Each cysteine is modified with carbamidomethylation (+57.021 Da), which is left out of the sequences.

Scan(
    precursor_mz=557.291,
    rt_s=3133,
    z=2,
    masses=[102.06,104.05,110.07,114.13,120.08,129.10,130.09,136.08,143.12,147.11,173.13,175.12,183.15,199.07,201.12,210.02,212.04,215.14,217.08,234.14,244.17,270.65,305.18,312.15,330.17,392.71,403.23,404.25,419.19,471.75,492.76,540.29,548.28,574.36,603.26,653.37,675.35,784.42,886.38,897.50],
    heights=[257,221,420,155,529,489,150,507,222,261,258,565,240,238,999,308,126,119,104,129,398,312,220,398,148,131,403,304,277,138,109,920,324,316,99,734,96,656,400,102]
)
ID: ESLMLHLDR
Confidence: very high, 99%
Also possible: -
PTMs: none; Explained intensity: 57%; Bonds covered: 7 of 8; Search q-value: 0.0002; Source protein: Signal-induced proliferation-associated 1-like protein 1 (Sipa1l1, Q8C0T5); Location: 468-476
Annotation:
a1	102.06
immonium M	104.05
immonium H	110.07
internal SL-CO	173.13
y1	175.12
b2-H2O	199.07
internal SL	201.12
b2	217.08
y4^2	270.65
b3-H2O	312.15
b3	330.17
y6^2	392.71
y3	403.23
y8^2	492.76
y4	540.29
prec-H2O^2	548.28
y5	653.37
y6	784.42
y7	897.50

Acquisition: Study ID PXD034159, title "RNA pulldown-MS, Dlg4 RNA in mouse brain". Taxon: Mus musculus. Recorded for this sample: material: brain lysate; extract: RNA pulldown eluate (biotin elution). enzyme=trypsin. Acquired on Q Exactive HF.